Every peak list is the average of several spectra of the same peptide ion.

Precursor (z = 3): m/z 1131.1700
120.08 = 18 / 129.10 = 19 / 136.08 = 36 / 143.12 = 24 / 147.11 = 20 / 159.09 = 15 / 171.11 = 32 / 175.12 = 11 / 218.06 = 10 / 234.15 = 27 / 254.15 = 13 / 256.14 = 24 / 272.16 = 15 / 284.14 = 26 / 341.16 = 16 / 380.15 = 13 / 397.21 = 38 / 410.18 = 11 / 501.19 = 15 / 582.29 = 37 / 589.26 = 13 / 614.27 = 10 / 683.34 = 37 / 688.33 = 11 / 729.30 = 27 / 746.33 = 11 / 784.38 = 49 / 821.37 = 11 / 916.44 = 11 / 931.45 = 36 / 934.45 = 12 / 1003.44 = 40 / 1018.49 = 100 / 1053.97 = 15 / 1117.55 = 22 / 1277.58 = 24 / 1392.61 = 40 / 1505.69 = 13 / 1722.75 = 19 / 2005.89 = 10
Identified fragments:
147.11 → y1 +K
234.15 → y2 +S
397.21 → y3 +Y
582.29 → y5 +GQ
683.34 → y6 +T
784.38 → y7 +T
931.45 → y8 +F
1018.49 → y9 +S
1117.55 → y10 +V
1277.58 → y11 +C(+57.02)
1392.61 → y12 +D
1505.69 → y13 +I
1722.75 → y15 +GC(+57.02)
2005.89 → y17 +PW
1003.44 → y17^2
1053.97 → y18^2 +T
171.11 → b2 +AV
272.16 → b3 +T
821.37 → b8
934.45 → b9 +L
129.10 → y1-18
254.15 → b3-18
589.26 → b6-18
688.33 → b7-18
916.44 → b9-18
143.12 → a2
218.06 → internal GC(+57.02)
256.14 → internal PW-28
284.14 → internal PW
341.16 → internal PWG
380.15 → internal TYD
501.19 → internal PWGC(+57.02)
614.27 → internal PWGC(+57.02)I
729.30 → internal PWGC(+57.02)ID
120.08 → immonium F
136.08 → immonium Y
159.09 → immonium W
Proposed peptide: AVTYDGVDLMGYTPWGC(+57.02)IDC(+57.02)VSFTTGQYSK
Conf.: 99%
Next best: none in contention
Modified residues: carbamidomethylation on C17 and carbamidomethylation on C20
Chemical formula: C150H219N35O49S3
Bonds covered: 19 of 29
Protein: 6-phospho-beta-glucosidase BglA (bglA, Q46829)
Position in protein: 411-440
Taxon: Escherichia coli

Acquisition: This one is from Escherichia coli. Peptides were fragmented with HCD.